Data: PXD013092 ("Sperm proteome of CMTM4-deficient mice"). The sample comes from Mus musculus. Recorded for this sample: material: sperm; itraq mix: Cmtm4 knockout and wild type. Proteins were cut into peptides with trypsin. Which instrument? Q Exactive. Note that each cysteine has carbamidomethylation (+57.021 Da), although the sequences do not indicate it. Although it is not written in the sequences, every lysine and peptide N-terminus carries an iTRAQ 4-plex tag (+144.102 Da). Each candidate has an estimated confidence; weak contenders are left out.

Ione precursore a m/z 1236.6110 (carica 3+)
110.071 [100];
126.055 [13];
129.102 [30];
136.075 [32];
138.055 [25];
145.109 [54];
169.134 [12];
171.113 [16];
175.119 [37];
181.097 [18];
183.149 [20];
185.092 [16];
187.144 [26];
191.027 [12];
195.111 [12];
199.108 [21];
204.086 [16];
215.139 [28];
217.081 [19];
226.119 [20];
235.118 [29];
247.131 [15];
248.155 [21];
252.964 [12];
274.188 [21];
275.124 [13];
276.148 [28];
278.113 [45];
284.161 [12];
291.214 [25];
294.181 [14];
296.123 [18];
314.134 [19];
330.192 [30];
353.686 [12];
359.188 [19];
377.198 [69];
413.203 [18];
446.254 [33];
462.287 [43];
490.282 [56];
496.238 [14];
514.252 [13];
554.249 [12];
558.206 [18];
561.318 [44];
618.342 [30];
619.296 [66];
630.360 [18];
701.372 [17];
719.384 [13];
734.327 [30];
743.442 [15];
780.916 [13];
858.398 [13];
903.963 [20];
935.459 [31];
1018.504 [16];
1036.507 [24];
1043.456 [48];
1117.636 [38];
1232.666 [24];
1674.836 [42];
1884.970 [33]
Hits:
#1 MTIAGTTDTPTDVTHHPIPSEEDINFILNEVR (near certain, 99%)
Modified residues: only the fixed ones; Elemental formula: C158[13C]3H255N42[15N]O55S; Bond coverage: 16 of 31; Protein's organism: Mus musculus; Observed mass: 3706.811 Da; Order not fixed by the main ion series: T7-D8, P10-H16, P17-I18, P19-E22, I24-F26, L28-E30
Annotation:
110.071 [100] (H immonium);
126.055 [13] (?);
129.102 [30] (?);
136.075 [32] (?);
138.055 [25] (?);
145.109 [54] (whole tag);
169.134 [12] (?);
171.113 [16] (internal-TP-CO);
175.119 [37] (y_1);
181.097 [18] (internal-TP-H2O);
183.149 [20] (?);
185.092 [16] (internal-PS);
187.144 [26] (internal-TI-CO);
191.027 [12] (?);
195.111 [12] (?);
199.108 [21] (internal-TP);
204.086 [16] (?);
215.139 [28] (internal-TI);
217.081 [19] (internal-TD);
226.119 [20] (?);
235.118 [29] (internal-HP);
247.131 [15] (internal-HH-CO);
248.155 [21] (a_1);
252.964 [12] (?);
274.188 [21] (y_2);
275.124 [13] (internal-HH);
276.148 [28] (b_1);
278.113 [45] (?);
284.161 [12] (?);
291.214 [25] (?);
294.181 [14] (?);
296.123 [18] (internal-DTP-H2O);
314.134 [19] (internal-DTP);
330.192 [30] (?);
353.686 [12] (?);
359.188 [19] (b_2-H2O);
377.198 [69] (b_2);
413.203 [18] (internal-PTDV);
446.254 [33] (?);
462.287 [43] (a_3);
490.282 [56] (b_3);
496.238 [14] (?);
514.252 [13] (internal-PTDVT);
554.249 [12] (?);
558.206 [18] (internal-PSEED);
561.318 [44] (b_4);
618.342 [30] (b_5);
619.296 [66] (?);
630.360 [18] (y_5);
701.372 [17] (b_6-H2O);
719.384 [13] (b_6);
734.327 [30] (?);
743.442 [15] (y_6);
780.916 [13] (?);
858.398 [13] (?);
903.963 [20] (?);
935.459 [31] (b_8);
1018.504 [16] (b_9-H2O);
1036.507 [24] (b_9);
1043.456 [48] (?);
1117.636 [38] (y_9);
1232.666 [24] (y_10);
1674.836 [42] (y_14);
1884.970 [33] (y_16)